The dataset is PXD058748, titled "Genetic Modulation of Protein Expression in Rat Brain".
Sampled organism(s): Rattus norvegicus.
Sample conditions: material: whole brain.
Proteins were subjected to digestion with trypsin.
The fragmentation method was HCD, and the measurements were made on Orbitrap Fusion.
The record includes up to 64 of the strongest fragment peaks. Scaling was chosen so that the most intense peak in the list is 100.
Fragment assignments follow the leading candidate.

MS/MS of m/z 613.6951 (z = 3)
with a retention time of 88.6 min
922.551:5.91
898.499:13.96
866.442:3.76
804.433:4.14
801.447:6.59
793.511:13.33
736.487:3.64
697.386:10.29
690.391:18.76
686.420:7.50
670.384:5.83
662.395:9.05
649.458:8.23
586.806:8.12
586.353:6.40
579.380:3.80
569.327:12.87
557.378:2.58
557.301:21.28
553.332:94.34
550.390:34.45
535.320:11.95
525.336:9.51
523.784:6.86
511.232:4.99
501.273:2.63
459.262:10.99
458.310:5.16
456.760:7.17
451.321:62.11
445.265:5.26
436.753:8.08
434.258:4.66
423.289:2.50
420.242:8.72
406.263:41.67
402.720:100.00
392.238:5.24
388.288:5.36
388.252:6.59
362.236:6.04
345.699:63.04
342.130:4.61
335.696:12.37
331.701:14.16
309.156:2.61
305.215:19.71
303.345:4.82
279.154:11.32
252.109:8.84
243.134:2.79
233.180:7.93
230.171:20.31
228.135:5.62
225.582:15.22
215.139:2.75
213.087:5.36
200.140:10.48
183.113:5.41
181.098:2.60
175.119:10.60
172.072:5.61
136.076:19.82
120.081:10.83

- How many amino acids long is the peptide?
  Its length is 11 residues.

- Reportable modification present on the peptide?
  Yes (a TMTpro tag on the N-terminus and a TMTpro tag on K11).

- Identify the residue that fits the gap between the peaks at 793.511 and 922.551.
  The spacing comes out at 129.040. That corresponds to glutamate (E), residue mass 129.043.

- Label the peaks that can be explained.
  * 120.081 = immonium F
* 200.140 = internal NL-28
* 215.139 = internal LE-28
* 228.135 = internal NL
* 243.134 = internal LE
* 252.109 = internal HN
* 305.215 = tag ion
* 345.699 = b3(2+)
* 388.252 = y5-18(2+)
* 402.720 = b4(2+)
* 406.263 = b1
* 451.321 = y1
* 459.262 = b5(2+)
* 523.784 = b6(2+)
* 525.336 = a2
* 535.320 = b2-18
* 550.390 = y2
* 553.332 = b2
* 586.806 = b8-18(2+)
* 649.458 = y3
* 662.395 = a3
* 690.391 = b3
* 736.487 = y4
* 793.511 = y5
* 804.433 = b4
* 922.551 = y6

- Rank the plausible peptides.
  [TMTpro]-TFHNLEGSVVK[TMTpro] (99%)

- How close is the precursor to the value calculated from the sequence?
  The mass error is +4.7 ppm, as the calculated m/z is 613.6922.

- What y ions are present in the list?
  y1, y2, y3, y4, y5 and y6.

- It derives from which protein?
  Endoplasmic reticulum metallopeptidase 1 (Ermp1, Q6UPR8), residues 688 to 698; the same sequence is also encoded elsewhere (other genes: 1).

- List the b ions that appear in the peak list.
  b1, b2, b3, b4, b5 and b6.